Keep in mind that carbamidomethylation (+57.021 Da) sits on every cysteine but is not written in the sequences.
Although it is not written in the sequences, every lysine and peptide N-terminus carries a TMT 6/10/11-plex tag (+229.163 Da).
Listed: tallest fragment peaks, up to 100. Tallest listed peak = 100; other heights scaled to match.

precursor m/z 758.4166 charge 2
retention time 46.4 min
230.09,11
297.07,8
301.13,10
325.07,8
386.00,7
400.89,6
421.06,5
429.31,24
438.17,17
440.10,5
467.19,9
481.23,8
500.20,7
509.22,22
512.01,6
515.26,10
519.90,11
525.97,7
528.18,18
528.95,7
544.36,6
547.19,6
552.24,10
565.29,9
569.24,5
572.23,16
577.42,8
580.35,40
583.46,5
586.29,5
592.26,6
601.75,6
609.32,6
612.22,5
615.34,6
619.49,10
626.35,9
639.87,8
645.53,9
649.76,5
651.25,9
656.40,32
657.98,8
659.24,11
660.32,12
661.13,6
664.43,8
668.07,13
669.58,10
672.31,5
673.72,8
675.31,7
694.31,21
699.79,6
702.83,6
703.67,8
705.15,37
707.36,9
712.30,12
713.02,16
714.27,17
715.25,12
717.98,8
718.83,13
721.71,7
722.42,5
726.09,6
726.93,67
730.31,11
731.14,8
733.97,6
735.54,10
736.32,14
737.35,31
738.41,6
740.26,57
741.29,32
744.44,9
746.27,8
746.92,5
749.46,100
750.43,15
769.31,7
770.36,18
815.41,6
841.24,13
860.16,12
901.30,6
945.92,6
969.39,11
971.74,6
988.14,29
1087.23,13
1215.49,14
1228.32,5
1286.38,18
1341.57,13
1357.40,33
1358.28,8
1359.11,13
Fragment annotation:
- 301.13: b1
- 429.31: b2
- 500.20: a3
- 528.18: b3
- 544.36: y9++
- 547.19: y4
- 656.40: b4
- 675.31: y5
- 746.27: y6
- 749.46: parent-H2O++
- 770.36: b5
- 841.24: b6
- 860.16: y7
- 969.39: b7
- 1087.23: y9
- 1215.49: y10
- 1341.57: b10
Ranking:
* AQVQNAQCVLR [0.99]
Modifications: only the fixed ones; Formula: C60[13C]4H111N20[15N]O19S; Theoretical neutral mass: 1514.8190 Da; Error: -0.3 ppm; Share of listed intensity explained: 24%; Bond coverage: 8 of 10; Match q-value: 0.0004; Protein: Keratin, type I cytoskeletal 20 (Krt20, Q9D312); Location: 141-151; Cleavage: one end was not made by the enzyme; Residues whose order the peaks leave open: C8-L10

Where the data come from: organism=Mus musculus. Digested with trypsin. Note that the data were acquired on Orbitrap Fusion Lumos with CID fragmentation. Fragment masses are of low resolution, good to about 0.5 m/z.